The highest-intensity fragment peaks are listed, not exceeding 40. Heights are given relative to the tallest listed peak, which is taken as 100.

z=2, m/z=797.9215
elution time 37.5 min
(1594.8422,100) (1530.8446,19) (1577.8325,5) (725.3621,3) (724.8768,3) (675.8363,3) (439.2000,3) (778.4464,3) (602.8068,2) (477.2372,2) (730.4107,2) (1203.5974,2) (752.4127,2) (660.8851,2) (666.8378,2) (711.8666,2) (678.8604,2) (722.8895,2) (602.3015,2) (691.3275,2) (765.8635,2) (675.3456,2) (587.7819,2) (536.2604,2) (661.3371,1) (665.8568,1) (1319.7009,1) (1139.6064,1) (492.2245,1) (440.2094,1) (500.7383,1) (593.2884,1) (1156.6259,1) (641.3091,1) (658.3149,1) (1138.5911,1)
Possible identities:
#1 M(+15.99)KYHQINSALFVK [fairly confident]
Modifications: oxidation on M1; Chemical formula: C73H115N19O19S; Calculated monoisotopic mass: 1593.8337 Da; Mass error: -3.3 ppm; Intensity explained: 65%; Cleavages seen: 5 of 12; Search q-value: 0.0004; Observed mass: 1593.828 Da; Stretches of unproven order: M1-K2, H4-I6, N7-F11
Ion assignments:
778.4464	y7
1156.6259	y10
1319.7009	y11
439.2000	b3
675.3456	b11(2+)
724.8768	b12(2+)
1139.6064	y10-17
500.7383	b8-18(2+)
536.2604	b9-18(2+)
593.2884	b10-17(2+)
1594.8422	precursor

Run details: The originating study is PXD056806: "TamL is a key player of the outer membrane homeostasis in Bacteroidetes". The specimen is from Flavobacterium johnsoniae. Sample conditions: medium: CYE medium. Digestion protease: trypsin. Acquisition was done on timsTOF Pro.